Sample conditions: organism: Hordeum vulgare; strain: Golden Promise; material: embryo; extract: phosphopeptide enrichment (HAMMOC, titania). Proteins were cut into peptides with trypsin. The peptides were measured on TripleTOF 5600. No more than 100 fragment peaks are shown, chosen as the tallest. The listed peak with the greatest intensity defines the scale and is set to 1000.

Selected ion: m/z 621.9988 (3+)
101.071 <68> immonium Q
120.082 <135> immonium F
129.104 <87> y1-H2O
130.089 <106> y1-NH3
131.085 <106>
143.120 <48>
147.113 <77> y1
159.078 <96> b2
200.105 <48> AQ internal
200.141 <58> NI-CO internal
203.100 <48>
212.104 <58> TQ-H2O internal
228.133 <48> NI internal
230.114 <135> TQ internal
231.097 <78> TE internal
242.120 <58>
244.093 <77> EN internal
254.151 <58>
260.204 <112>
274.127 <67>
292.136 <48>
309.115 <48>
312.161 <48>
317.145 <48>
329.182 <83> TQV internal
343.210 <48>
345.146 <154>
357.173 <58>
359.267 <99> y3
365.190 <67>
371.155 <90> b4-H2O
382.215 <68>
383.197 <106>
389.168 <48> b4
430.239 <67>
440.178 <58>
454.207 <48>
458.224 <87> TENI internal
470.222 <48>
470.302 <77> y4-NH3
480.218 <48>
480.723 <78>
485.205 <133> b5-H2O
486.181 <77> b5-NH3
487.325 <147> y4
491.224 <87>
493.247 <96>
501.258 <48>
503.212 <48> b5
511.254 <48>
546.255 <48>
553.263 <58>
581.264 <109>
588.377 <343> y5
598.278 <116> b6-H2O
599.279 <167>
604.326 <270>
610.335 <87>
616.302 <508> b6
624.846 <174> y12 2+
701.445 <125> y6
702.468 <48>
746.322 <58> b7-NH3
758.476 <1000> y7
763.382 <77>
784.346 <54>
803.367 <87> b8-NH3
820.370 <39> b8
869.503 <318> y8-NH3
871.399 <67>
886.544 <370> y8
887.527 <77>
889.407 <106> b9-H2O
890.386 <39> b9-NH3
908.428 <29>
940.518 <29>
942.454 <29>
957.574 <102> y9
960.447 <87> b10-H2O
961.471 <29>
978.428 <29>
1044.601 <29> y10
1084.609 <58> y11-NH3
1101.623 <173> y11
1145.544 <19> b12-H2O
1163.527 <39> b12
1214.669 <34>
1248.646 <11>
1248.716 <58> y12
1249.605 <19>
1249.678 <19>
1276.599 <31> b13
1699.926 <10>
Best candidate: SATENIFGSAQGLTQVLK
Match confidence: 0.99
Mass error: +0.4 ppm | Share of listed intensity explained: 65% | Backbone bonds with an ion: 14 of 17 | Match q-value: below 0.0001 | Measured neutral mass: 1862.975 Da | Stretches of unproven order: S1-A2, T3-E4, V16-L17